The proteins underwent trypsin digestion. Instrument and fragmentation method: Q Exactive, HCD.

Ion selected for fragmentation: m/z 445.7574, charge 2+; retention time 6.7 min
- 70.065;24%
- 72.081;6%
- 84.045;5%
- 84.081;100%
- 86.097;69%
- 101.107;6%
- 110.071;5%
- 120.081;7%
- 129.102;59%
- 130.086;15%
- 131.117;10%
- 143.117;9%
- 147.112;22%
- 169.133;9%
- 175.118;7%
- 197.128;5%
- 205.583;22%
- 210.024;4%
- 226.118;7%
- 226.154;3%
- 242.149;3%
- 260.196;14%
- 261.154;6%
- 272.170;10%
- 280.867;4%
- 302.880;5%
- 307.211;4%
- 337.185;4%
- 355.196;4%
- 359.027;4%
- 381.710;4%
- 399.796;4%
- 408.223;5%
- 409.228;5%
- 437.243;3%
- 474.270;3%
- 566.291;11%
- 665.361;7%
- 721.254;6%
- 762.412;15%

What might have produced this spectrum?
KPVSAFNK
Probability correct: 0.99

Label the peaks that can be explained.
70.065: imm P, 72.081: imm V, 84.081: imm K-NH3, 101.107: a1, 120.081: imm F, 129.102: y1-H2O, 130.086: y1-NH3, 147.112: y1, 226.154: b2, 242.149: b5++, 261.154: y2, 307.211: b3-H2O, 355.196: internal-PVSA, 381.710: y7++, 408.223: y3, 437.243: precursor-NH3++, 566.291: y5, 665.361: y6, 762.412: y7